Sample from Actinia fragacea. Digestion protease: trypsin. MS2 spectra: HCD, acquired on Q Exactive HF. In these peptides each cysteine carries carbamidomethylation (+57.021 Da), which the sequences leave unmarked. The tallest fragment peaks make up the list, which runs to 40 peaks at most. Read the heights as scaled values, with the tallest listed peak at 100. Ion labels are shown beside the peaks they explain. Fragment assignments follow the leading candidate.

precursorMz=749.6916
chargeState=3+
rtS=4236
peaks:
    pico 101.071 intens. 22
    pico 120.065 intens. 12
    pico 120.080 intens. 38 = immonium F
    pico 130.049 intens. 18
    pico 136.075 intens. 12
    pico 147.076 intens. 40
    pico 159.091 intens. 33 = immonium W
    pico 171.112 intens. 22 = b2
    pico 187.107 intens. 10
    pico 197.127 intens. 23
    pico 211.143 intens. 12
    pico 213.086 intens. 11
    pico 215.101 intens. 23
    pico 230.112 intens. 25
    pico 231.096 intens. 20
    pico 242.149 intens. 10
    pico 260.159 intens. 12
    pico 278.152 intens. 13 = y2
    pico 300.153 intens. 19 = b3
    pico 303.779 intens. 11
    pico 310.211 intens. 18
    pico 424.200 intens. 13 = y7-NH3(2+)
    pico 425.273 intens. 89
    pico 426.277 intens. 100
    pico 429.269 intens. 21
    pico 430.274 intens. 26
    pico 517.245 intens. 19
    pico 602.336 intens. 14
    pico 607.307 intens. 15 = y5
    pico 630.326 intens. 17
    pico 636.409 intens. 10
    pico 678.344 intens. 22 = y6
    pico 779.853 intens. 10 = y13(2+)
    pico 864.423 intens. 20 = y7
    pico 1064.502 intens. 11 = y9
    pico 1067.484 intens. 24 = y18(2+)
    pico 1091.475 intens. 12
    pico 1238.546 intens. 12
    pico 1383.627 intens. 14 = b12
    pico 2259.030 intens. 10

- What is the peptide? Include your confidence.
  IGELFEHVEEAEWATEVMK, 0.99

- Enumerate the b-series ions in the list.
  b2, b3 and b12.

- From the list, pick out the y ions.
  y2, y5, y6, y7, y9, y13 and y18.